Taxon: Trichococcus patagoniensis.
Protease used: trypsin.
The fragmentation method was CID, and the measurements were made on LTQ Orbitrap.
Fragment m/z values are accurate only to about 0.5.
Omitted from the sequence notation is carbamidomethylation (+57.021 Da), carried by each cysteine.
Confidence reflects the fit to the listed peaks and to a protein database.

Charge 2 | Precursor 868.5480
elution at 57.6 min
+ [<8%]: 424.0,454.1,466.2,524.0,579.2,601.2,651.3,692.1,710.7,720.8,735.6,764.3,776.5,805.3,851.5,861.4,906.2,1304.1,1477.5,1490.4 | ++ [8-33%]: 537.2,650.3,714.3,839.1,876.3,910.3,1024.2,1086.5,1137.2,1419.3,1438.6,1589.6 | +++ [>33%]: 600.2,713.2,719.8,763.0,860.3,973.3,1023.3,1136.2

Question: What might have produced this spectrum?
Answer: IAIPAALLLFIPADAVK - confident

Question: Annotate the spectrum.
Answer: 600.2 [y6] | 713.2 [y7] | 860.3 [y8] | 973.3 [y9] | 1086.5 [y10] | 1438.6 [y14] | 719.8 [y14++] | 776.5 [y15++] | 466.2 [b5] | 537.2 [b6] | 650.3 [b7] | 763.0 [b8] | 876.3 [b9] | 1023.3 [b10] | 1589.6 [b16] | 710.7 [y14-H2O++] | 601.2 [y6 isotope] | 651.3 [b7 isotope] | 714.3 [y7 isotope] | 861.4 [y8 isotope] | 1024.2 [b10 isotope]